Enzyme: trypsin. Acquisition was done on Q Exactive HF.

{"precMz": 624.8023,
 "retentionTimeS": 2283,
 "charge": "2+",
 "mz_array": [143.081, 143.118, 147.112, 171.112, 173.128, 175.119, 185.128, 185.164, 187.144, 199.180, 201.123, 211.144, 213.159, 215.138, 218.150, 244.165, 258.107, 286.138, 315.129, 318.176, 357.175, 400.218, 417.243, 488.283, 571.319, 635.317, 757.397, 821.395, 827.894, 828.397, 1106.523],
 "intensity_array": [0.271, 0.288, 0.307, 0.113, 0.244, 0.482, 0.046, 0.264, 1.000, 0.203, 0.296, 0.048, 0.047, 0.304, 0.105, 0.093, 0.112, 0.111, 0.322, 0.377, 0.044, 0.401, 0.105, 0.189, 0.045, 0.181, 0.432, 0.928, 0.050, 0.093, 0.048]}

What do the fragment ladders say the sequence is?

The precursor at m/z 624.8023, charge 2+, has a neutral mass of 1247.590 Da.

The y series goes from the C-terminus, and its starting value is water plus a proton (19.018):
y1 147.112: +128.094 = K
y3 318.176: +171.064 = possibly G + N
y4 417.243: +99.067 = V
y5 488.283: +71.040 = A
y6 635.317: +147.034 = M(+15.99)
y7 821.395: +186.078 = W
y? 1106.523: +285.128 = possibly E + R, or V + W
Final y -> MH+: 142.07 = perhaps A + A

b ladder from the N-terminus, baseline proton = 1.007:
b2 143.081: +142.074 = perhaps A + A
b3 258.107: +115.026 = D
b4 315.129: +57.022 = G

Across the two ladders, b 315.129 to the complement of y 821.395: 113.08 = L/I

Partial sequence: {142.074}DGLWM[+15.9949]AV{171.064}K. Read L as L or I.

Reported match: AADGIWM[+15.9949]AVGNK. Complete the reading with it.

AA weighs 142.074, for the gap of 142.074.
GN weighs 171.064, for the gap of 171.064.
Whole peptide: calculated 1247.597 Da, measured 1247.590.

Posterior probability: 90%
Identified fragments:
* 143.081 = b2
* 143.118 = internal GI-CO
* 147.112 = y1
* 171.112 = internal GI
* 258.107 = b3
* 286.138 = internal DGI
* 315.129 = b4
* 318.176 = y3
* 357.175 = internal ADGI
* 400.218 = y4-NH3
* 417.243 = y4
* 488.283 = y5
* 571.319 = y6-CH4SO
* 635.317 = y6
* 757.397 = y7-CH4SO
* 821.395 = y7
* 1106.523 = y10